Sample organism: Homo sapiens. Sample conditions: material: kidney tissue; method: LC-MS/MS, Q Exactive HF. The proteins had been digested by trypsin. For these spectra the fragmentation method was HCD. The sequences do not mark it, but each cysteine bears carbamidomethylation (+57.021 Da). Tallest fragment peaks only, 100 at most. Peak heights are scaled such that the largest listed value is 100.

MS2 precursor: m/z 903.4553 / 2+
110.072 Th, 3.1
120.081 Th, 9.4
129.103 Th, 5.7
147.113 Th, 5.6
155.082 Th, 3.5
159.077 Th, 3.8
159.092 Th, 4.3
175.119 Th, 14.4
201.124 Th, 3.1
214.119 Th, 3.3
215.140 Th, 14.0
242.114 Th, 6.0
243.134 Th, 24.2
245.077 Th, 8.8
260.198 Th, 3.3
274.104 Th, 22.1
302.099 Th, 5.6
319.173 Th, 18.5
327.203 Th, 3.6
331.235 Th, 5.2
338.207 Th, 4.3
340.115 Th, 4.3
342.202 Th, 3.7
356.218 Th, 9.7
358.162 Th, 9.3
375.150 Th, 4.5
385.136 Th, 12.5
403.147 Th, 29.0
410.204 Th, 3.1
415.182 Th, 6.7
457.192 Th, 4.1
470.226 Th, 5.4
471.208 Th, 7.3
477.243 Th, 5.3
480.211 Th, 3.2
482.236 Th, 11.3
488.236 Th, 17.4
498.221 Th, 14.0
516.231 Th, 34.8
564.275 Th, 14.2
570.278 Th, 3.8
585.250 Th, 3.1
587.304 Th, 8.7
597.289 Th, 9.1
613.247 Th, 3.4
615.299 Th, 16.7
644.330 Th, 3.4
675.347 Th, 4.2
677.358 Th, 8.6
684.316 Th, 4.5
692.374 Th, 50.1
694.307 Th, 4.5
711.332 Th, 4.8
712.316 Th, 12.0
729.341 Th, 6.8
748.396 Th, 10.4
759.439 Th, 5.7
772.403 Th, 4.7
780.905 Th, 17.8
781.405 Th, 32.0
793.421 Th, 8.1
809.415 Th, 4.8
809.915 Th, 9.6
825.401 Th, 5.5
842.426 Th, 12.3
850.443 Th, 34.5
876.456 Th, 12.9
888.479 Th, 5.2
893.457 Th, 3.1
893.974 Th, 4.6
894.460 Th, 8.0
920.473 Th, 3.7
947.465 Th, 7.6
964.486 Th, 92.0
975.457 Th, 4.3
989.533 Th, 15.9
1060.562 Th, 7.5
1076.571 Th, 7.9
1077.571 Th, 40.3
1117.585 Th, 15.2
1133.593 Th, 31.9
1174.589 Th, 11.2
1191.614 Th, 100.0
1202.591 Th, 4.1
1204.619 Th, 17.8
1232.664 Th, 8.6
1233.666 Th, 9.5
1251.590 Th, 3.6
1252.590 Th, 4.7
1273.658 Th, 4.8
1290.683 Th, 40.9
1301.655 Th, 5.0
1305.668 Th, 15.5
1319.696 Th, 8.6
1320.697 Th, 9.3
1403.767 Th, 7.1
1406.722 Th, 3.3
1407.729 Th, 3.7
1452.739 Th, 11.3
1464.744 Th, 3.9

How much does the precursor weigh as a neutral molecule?
Result 1804.896 Da; calc: (m/z − 1.00728) × 2.

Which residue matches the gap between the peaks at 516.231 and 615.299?
Here the gap is 99.068, a match for valine (V) with its residue mass of 99.068.

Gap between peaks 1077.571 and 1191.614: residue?
Subtraction gives 114.043, which matches the residue mass of asparagine (N) (114.043).

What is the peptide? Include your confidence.
TGDELVNINGTPLYGSR (confidence 99%)

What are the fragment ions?
- b2, 159.077
- y1, 175.119
- internal VN, 214.119
- internal EL-CO, 215.140
- internal EL, 243.134
- internal DE, 245.077
- b3, 274.104
- internal GDE, 302.099
- y3, 319.173
- internal LVN, 327.203
- internal ELV, 342.202
- internal DEL, 358.162
- a4, 375.150
- b4-H2O, 385.136
- b4, 403.147
- internal GDEL, 415.182
- y4, 482.236
- a5, 488.236
- b5-H2O, 498.221
- b5, 516.231
- y11-H2O^2, 587.304
- b6-H2O, 597.289
- b6, 615.299
- y6-NH3, 675.347
- y6, 692.374
- b7-H2O, 711.332
- b7-NH3, 712.316
- b7, 729.341
- y7, 793.421
- b8-NH3, 825.401
- b8, 842.426
- y8, 850.443
- y9-NH3, 947.465
- y9, 964.486
- y10, 1077.571
- y11-NH3, 1174.589
- y11, 1191.614
- y12-NH3, 1273.658
- y12, 1290.683
- y13, 1403.767

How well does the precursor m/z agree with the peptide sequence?
Theoretical m/z = 903.4550, thus error = +0.3 ppm.